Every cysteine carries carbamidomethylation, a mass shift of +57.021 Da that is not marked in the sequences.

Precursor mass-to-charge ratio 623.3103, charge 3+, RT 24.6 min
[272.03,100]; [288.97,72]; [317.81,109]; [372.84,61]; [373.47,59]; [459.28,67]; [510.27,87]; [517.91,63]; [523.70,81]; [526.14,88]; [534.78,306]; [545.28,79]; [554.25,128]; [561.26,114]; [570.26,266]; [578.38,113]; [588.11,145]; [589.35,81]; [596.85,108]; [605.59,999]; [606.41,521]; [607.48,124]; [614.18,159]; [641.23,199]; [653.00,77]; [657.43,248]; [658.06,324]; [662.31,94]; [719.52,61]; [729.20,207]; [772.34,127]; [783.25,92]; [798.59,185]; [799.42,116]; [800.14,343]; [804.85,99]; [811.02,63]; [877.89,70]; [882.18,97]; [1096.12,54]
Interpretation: VMNEAIAAPAQMSPNAPR (90%)
Chemical formula: C78H130N24O25S2
Monoisotopic mass: 1866.9080 Da
Precursor error: +0.6 ppm
Matched intensity: 60%
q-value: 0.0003
Taxon: Akkermansia muciniphila
Precursor neutral mass: 1866.909 Da
Order taken from the database: V1-A5, P9-Q11, P14-A16, P17-R18
Peak assignments: 605.59 y12++, 800.14 b8, 658.06 b6 or b13++, 534.78 y10++, 570.26 y11++, 729.20 b7, 641.23 y6, 798.59 b16++, 614.18 b12++, 554.25 y5, 772.34 y7, 561.26 y11-H2O++, 596.85 y12-H2O++, 272.03 y2, 662.31 y13++, 783.25 b8-NH3, 545.28 b5

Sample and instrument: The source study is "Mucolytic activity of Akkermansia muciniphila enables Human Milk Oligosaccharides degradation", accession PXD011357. Organism(s): Akkermansia muciniphila ATCC BAA-835. The study asks whether Akkermansia muciniphila can grow on human milk and degrade human milk oligosaccharides using its mucin-degrading enzymes. Label-free proteomics compared cells grown in basal medium with purified mucin (15 h) against cells grown with 10% human milk (48 h), with 4 biological replicates each and each gel lane cut into three slices. The sample: strain: Muc T (ATCC BAA-835); material: cells; genotype: wild type; medium: basal medium with 0.5% purified mucin; time: 15 h. Enzyme: trypsin. How were the spectra acquired? On LTQ Orbitrap, using CID. MS2 resolution: low (0.5 m/z tolerance).